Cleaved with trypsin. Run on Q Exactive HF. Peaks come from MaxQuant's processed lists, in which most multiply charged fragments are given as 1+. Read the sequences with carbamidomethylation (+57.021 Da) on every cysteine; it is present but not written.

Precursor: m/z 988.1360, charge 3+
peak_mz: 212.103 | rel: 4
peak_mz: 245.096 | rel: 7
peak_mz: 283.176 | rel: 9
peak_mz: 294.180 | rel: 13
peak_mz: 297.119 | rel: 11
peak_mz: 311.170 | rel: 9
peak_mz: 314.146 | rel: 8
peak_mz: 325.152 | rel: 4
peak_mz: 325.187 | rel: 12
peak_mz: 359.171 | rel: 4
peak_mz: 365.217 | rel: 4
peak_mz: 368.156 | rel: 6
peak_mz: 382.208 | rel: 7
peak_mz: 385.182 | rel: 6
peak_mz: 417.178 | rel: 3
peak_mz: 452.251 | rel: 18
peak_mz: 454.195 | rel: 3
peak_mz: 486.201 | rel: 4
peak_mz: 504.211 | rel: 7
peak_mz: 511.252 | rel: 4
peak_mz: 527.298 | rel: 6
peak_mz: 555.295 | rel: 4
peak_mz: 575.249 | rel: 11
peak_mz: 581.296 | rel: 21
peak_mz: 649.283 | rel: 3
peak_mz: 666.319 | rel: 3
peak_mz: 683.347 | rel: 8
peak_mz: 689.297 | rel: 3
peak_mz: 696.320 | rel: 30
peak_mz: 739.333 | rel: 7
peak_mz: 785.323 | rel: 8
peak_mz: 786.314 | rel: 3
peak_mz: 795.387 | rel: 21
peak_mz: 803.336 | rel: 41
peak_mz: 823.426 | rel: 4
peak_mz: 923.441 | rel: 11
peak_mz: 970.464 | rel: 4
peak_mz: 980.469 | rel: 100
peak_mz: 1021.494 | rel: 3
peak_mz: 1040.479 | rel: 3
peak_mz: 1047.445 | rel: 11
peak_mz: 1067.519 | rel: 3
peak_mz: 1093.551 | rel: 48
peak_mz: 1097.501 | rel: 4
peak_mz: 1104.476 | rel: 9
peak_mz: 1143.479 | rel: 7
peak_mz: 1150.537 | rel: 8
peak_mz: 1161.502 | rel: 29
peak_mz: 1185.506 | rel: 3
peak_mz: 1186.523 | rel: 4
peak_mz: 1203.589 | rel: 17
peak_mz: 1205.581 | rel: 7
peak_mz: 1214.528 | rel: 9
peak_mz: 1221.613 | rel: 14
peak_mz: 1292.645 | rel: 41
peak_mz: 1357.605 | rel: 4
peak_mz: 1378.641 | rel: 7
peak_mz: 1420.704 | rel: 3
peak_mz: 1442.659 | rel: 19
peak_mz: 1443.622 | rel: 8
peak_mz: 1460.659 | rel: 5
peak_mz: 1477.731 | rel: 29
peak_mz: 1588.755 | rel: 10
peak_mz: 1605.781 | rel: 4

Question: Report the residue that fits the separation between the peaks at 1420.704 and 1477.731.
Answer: Observed 57.027, residue mass 57.021, matched to glycine (G).

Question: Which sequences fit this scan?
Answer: M[Oxidation]PSTAAGGNPFGGPVQGQAQLGQVDESAFK
Confidence: 0.99
Not ruled out: nothing close

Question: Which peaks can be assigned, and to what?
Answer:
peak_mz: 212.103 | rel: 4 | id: internal-NP
peak_mz: 245.096 | rel: 7 | id: b2
peak_mz: 283.176 | rel: 9 | id: unassigned
peak_mz: 294.180 | rel: 13 | id: y2
peak_mz: 297.119 | rel: 11 | id: unassigned
peak_mz: 311.170 | rel: 9 | id: internal-GGPV
peak_mz: 314.146 | rel: 8 | id: internal-QGQ
peak_mz: 325.152 | rel: 4 | id: unassigned
peak_mz: 325.187 | rel: 12 | id: internal-PVQ
peak_mz: 359.171 | rel: 4 | id: internal-NPF
peak_mz: 365.217 | rel: 4 | id: y3
peak_mz: 368.156 | rel: 6 | id: unassigned
peak_mz: 382.208 | rel: 7 | id: internal-GPVQ
peak_mz: 385.182 | rel: 6 | id: internal-QGQA
peak_mz: 417.178 | rel: 3 | id: unassigned
peak_mz: 452.251 | rel: 18 | id: y4
peak_mz: 454.195 | rel: 3 | id: unassigned
peak_mz: 486.201 | rel: 4 | id: b5-H2O
peak_mz: 504.211 | rel: 7 | id: b5
peak_mz: 511.252 | rel: 4 | id: b6-CH4SO
peak_mz: 527.298 | rel: 6 | id: unassigned
peak_mz: 555.295 | rel: 4 | id: internal-PFGGPV
peak_mz: 575.249 | rel: 11 | id: b6
peak_mz: 581.296 | rel: 21 | id: y5
peak_mz: 649.283 | rel: 3 | id: unassigned
peak_mz: 666.319 | rel: 3 | id: unassigned
peak_mz: 683.347 | rel: 8 | id: unassigned
peak_mz: 689.297 | rel: 3 | id: b8
peak_mz: 696.320 | rel: 30 | id: y6
peak_mz: 739.333 | rel: 7 | id: b9-CH4SO
peak_mz: 785.323 | rel: 8 | id: b9-H2O
peak_mz: 786.314 | rel: 3 | id: b9-NH3
peak_mz: 795.387 | rel: 21 | id: y7
peak_mz: 803.336 | rel: 41 | id: b9
peak_mz: 823.426 | rel: 4 | id: unassigned
peak_mz: 923.441 | rel: 11 | id: y8
peak_mz: 970.464 | rel: 4 | id: unassigned
peak_mz: 980.469 | rel: 100 | id: y9
peak_mz: 1021.494 | rel: 3 | id: unassigned
peak_mz: 1040.479 | rel: 3 | id: b12-CH4SO
peak_mz: 1047.445 | rel: 11 | id: b11
peak_mz: 1067.519 | rel: 3 | id: unassigned
peak_mz: 1093.551 | rel: 48 | id: y10
peak_mz: 1097.501 | rel: 4 | id: b13-CH4SO
peak_mz: 1104.476 | rel: 9 | id: b12
peak_mz: 1143.479 | rel: 7 | id: b13-H2O
peak_mz: 1150.537 | rel: 8 | id: unassigned
peak_mz: 1161.502 | rel: 29 | id: b13
peak_mz: 1185.506 | rel: 3 | id: unassigned
peak_mz: 1186.523 | rel: 4 | id: unassigned
peak_mz: 1203.589 | rel: 17 | id: y11-H2O
peak_mz: 1205.581 | rel: 7 | id: unassigned
peak_mz: 1214.528 | rel: 9 | id: unassigned
peak_mz: 1221.613 | rel: 14 | id: y11
peak_mz: 1292.645 | rel: 41 | id: y12
peak_mz: 1357.605 | rel: 4 | id: b15
peak_mz: 1378.641 | rel: 7 | id: unassigned
peak_mz: 1420.704 | rel: 3 | id: y13
peak_mz: 1442.659 | rel: 19 | id: unassigned
peak_mz: 1443.622 | rel: 8 | id: unassigned
peak_mz: 1460.659 | rel: 5 | id: unassigned
peak_mz: 1477.731 | rel: 29 | id: y14
peak_mz: 1588.755 | rel: 10 | id: y15-NH3
peak_mz: 1605.781 | rel: 4 | id: y15

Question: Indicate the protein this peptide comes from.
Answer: DUF2433 domain-containing protein (BJF96_g2724, A0AA44WQA3), residues 332 to 361.